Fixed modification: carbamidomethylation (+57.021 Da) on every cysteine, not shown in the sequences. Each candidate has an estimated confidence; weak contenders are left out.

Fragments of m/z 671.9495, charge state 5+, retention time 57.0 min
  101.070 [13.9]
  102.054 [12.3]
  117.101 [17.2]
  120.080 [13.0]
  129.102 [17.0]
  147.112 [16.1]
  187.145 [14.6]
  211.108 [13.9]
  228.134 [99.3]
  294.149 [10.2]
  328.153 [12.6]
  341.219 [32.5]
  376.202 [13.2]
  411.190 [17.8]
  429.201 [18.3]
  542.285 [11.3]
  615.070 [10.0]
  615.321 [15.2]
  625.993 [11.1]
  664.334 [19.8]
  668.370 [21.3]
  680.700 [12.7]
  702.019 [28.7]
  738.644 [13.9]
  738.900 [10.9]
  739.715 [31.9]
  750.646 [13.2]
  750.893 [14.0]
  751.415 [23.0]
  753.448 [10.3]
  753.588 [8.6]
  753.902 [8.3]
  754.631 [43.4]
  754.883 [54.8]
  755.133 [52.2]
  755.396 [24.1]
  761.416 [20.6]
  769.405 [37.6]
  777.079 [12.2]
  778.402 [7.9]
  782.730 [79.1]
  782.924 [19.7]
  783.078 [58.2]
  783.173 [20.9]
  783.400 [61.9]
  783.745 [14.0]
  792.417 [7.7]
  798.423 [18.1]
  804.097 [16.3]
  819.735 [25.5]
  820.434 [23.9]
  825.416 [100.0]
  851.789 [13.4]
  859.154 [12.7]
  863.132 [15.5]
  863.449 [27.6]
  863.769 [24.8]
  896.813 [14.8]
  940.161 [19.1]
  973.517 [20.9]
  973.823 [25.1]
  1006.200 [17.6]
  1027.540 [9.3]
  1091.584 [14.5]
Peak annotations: y1 = 147.11; y2 = 294.15; y15^3 = 625.99; y16^3 = 664.33; y17^3 = 702.02; y18^3 = 739.72; y19^3 = 782.73; y20^3 = 825.42; b2 = 228.13; b3 = 341.22; b6 = 668.37; b7 = 769.41; y1-H2O = 129.10; b2-NH3 = 211.11; internal PTE = 328.15; internal PTET = 429.20; internal PTETL = 542.29; Imm-Q = 101.07; Imm-E = 102.05; Imm-F = 120.08
Candidate peptides:
  VQLPTETLQELLDLHRDSEREAIEVFM[Oxidation]K: fairly high, 90%
Elemental formula: C146H239N39O49S
Calculated monoisotopic mass: 3354.7130 Da
Error: -0.5 ppm
Matched intensity: 40%
Bond coverage: 12 of 27
Protein match: Guanylate-binding protein 2 (GBP2, P32456)
Residues: 341-368
Precursor neutral mass: 3354.711 Da
Stretches of unproven order: V1-Q2, P4-E6, L14-F26

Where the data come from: Sample from Homo sapiens. Cleaved with trypsin. Fragmentation technique: HCD.